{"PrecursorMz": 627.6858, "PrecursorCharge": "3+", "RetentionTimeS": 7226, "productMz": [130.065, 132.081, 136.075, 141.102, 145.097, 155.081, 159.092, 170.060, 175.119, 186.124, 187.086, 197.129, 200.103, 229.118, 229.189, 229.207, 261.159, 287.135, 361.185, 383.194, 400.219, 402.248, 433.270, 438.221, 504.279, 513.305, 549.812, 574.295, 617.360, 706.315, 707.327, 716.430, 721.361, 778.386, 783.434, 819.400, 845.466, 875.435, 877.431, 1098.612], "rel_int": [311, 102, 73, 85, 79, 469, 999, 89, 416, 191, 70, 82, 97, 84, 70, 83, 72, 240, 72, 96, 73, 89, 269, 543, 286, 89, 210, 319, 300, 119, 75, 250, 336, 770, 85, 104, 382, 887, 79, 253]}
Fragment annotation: y1 +R 175.119, y4 +TLD 504.279, y5 +L 617.360, y6 +V 716.430, y7 +E 845.466, y10 +PGV 1098.612, y10(2+) 549.812, b3 +TAN 287.135, b4 +I 400.219, b5 +I 513.305, b8 +AQA 783.434, b2-18 155.081, b4-17 383.194, a2 145.097
Ranked matches:
1. TANIIAQAPGVEVLTLDR: 99%
Mods: none
Calculated monoisotopic mass: 1880.0367 Da
Precursor mass error: -0.6 ppm
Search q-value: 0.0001
Source protein: cGMP-dependent protein kinase egl-4 (egl-4, O76360)
Residues: 400-417
Taxon: Caenorhabditis elegans
Observed mass: 1880.036 Da
Residues the ladder does not order: T1-N3, A6-A8, P9-V11, T15-D17
Further peaks fit a co-eluting peptide: DSNNKFLWPGFGDNIR, 3+, precursor 627.31. Ions: y3 402.248, y5 574.295, b6 706.315, y6 721.361, y7 778.386, b7 819.400, y8 875.435

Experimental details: Sampled organism(s): Caenorhabditis elegans. The sample: material: whole animals, neuronal proteins labelled by TurboID; genotype: pkc-1(nj3) loss of function; pan-neuronal TurboID; time: young adult; extract: streptavidin-enriched proteins, total peptides. Digest: trypsin. Acquisition details: instrument Q Exactive HF, fragmentation HCD.